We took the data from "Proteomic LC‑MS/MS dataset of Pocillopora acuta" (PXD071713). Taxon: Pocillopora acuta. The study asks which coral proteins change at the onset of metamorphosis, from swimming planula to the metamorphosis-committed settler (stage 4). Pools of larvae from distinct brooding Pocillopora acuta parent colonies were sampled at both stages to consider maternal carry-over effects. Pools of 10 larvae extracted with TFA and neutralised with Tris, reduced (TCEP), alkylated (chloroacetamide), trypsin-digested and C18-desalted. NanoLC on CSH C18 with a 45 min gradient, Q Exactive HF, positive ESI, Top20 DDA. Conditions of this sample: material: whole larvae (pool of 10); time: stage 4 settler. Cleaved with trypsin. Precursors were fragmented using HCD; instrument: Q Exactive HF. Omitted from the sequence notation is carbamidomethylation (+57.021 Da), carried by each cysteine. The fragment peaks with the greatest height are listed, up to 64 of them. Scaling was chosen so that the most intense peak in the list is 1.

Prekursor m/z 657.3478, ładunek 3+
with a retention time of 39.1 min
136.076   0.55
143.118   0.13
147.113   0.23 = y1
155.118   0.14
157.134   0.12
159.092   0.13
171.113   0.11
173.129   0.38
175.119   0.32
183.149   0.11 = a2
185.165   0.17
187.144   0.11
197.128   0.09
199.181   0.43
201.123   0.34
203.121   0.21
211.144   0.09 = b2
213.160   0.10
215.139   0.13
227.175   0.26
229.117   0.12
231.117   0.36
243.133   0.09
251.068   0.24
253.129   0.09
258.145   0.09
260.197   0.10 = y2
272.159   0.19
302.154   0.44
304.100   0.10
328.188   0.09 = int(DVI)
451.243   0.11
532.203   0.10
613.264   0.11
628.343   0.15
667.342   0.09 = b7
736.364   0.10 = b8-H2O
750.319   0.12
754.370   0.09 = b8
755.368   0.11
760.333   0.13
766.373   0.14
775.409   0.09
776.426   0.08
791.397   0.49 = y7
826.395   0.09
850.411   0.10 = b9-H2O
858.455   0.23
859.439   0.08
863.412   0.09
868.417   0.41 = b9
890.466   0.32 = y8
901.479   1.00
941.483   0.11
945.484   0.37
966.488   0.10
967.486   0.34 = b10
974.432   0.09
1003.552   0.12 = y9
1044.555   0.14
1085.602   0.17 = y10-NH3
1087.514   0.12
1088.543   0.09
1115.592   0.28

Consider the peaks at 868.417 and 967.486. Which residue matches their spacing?
The spacing of 99.069 matches valine (V), whose residue mass is 99.068.

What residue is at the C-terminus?
K (lysine).

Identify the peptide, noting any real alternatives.
IPQGAEASNVLVGEMDVIK
P(correct): 99%
Runners-up: none

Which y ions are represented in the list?
y1, y2, y7, y8 and y9.